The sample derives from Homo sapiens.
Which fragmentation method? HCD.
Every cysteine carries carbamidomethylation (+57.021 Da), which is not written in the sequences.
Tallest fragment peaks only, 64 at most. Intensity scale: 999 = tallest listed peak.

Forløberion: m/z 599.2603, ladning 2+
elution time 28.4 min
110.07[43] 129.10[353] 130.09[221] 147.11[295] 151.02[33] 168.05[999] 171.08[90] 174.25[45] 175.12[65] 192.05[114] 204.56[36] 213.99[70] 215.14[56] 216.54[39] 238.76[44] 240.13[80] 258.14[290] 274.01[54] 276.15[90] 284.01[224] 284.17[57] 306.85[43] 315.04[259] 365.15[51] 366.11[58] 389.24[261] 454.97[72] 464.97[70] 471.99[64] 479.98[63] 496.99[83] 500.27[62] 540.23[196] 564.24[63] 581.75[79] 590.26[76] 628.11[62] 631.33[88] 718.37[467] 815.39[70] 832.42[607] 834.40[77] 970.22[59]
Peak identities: y1 (147.11), y2 (276.15), y3 (389.24), y5 (631.33), y6 (718.37), y7 (832.42), b2 (366.11), y1-H2O (129.10), y1-NH3 (130.09), y2-H2O (258.14), y4-NH3 (500.27), y7-NH3 (815.39), p-H2O 2+ (590.26)
First choice: [Acetyl]-CYNSNQLEK (0.99)
Modified residues: acetylation on the N-terminus
Calculated monoisotopic mass: 1196.5132 Da
Matched intensity: 47%
Backbone bonds with an ion: 6 of 8
Neutral mass: 1196.506 Da
Residues the ladder does not order: C1-Y2, N5-Q6